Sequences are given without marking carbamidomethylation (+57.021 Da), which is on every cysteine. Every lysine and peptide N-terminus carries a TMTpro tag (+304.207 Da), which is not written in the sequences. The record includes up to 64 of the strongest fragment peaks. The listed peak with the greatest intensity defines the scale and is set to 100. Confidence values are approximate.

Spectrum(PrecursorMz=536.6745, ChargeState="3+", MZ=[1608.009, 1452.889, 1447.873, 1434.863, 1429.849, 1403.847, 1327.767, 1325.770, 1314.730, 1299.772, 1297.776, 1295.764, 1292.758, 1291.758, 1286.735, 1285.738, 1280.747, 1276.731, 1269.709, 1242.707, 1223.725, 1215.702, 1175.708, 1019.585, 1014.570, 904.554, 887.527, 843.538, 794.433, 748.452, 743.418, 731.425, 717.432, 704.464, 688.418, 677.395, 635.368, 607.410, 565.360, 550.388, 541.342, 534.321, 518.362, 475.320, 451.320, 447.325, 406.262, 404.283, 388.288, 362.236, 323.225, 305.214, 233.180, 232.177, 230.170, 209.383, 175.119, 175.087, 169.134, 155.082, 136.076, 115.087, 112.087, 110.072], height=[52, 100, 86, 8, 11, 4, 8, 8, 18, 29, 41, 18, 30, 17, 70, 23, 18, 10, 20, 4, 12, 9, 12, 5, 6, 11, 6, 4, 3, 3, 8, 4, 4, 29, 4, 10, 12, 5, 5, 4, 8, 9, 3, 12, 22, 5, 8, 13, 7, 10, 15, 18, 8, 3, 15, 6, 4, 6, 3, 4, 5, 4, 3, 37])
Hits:
1) TQTLRPGVK: highly likely
Modified residues: only the fixed ones | Chemical formula: C59[13C]14H128N16[15N]4O19 | Precursor mass error: +0.1 ppm | Backbone bonds with an ion: 8 of 8 | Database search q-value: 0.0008 | From protein: Non-selective voltage-gated ion channel VDAC3 (VDAC3, A0A9F5ILW8) | Taxon: Python bivittatus
Peak labels:
y1	451.320
y2	550.388
y3	607.410
y4	704.464
b1	406.262
b2	534.321
b3	635.368
b4	748.452
b5	904.554
y5-NH3	843.538
b4-NH3	731.425
b5-NH3	887.527
parent	1608.009
imm R-NH3	112.087
whole tag	305.214

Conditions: Organism of origin: Python bivittatus. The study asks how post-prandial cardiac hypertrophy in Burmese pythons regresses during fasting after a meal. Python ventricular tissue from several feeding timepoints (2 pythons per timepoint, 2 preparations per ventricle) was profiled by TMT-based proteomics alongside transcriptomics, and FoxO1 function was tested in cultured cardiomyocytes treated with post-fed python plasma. Digestion protease: trypsin. Data acquired on Q Exactive HF-X. Processing: isotope clusters collapsed and converted to charge 1; other peaks left as measured.